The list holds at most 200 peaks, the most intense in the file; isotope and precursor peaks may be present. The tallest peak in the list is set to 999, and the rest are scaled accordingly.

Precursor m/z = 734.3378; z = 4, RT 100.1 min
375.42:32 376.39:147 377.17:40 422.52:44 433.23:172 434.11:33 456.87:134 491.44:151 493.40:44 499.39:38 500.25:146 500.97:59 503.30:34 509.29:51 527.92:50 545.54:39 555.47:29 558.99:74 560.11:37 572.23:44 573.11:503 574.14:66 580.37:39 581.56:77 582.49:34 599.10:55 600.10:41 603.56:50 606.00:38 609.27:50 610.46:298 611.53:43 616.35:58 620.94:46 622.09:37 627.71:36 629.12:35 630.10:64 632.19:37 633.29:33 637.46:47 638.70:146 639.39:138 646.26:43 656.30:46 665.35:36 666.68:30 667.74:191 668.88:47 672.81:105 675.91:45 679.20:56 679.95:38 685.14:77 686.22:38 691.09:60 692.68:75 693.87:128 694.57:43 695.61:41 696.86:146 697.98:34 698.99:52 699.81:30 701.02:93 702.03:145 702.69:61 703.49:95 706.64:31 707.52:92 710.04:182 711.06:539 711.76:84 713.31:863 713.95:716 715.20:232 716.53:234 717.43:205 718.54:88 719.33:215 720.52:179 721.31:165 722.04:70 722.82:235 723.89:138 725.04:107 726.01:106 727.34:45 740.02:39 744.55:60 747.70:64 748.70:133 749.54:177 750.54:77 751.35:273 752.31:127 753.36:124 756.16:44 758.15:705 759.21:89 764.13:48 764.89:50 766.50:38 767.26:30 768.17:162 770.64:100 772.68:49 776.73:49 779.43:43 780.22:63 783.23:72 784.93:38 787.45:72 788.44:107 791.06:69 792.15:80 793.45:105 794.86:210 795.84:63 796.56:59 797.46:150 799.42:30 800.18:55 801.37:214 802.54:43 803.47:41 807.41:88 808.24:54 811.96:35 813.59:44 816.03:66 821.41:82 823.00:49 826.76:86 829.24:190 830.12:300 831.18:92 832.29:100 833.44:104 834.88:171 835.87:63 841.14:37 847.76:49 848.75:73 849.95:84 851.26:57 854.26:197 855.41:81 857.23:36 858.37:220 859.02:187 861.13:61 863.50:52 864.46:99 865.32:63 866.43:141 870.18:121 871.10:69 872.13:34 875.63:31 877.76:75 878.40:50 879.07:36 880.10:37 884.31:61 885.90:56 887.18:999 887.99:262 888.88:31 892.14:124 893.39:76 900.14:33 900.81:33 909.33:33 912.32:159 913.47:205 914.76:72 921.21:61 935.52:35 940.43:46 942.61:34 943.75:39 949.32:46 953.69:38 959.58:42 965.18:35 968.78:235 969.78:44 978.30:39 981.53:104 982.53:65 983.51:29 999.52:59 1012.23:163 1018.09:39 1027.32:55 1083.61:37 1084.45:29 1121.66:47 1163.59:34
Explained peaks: 376.39 is y4 or y9++, 433.23 is y5, 434.11 is y5 13C, 580.37 is y6, 701.02 is y16++, 711.06 is b14++, 751.35 is y9, 752.31 is y9 13C, 758.15 is y18++, 768.17 is b16++, 801.37 is y19++, 830.12 is y20++, 858.37 is y21++, 864.46 is y10, 865.32 is y10 13C, 870.18 is b18++, 887.18 is y22++, 912.32 is b8, 913.47 is b19++, 968.78 is y23++, 999.52 is b9, 1012.23 is y24++
ID: [TMT6plex]-GGGGSFGYSYGGGSGGGFSASSLGGGFGGGSR
Match confidence: almost certain
Not ruled out: none
Formula: C123[13C]4H181N36[15N]O44 | Precursor mass error: +1.8 ppm | Bonds covered: 14 of 31 | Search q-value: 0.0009 | Protein match: Keratin, type I cytoskeletal 9 (KRT9, P35527) | Residues: 64-95 | Protein's organism: Homo sapiens | Order not fixed by the main ion series: G1-Y8, G17-F18, A20-S22, G28-R32

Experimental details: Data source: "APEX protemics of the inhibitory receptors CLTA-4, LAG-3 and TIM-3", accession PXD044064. The sample material stems from Mus musculus. The study asks whether T cell inhibitory receptors (CTLA-4, LAG3, TIM3) reside in distinct intracellular vesicle populations. APEX2 proximity labelling of the vesicular lumen was performed in primary mouse CD8+ cytotoxic T cells expressing APEX2/GFP-tagged receptors, with biotinylated proteins enriched and quantified by TMT 6-plex against negative controls. Enzymatic digestion was performed using trypsin. Instrument used: Orbitrap Fusion. Fragmentation used: CID. Expect fragment mass errors of up to 0.5 m/z.